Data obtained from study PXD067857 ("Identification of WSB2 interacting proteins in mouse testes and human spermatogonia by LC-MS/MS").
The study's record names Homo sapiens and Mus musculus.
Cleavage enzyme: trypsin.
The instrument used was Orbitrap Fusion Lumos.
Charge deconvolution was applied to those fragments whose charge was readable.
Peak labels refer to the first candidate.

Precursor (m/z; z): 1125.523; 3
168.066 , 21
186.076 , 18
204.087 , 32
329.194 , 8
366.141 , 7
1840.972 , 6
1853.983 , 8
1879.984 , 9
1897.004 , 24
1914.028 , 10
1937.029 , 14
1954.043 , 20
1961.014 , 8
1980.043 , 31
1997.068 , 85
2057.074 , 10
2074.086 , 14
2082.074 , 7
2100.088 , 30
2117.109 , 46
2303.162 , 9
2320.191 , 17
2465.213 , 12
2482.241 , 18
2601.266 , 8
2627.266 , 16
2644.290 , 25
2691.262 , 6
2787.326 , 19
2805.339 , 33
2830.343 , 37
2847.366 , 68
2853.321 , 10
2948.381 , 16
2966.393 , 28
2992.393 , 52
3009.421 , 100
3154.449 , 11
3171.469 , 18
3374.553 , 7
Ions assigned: no assignments
Best match: no peptide assigned
Precursor neutral mass: 3373.547 Da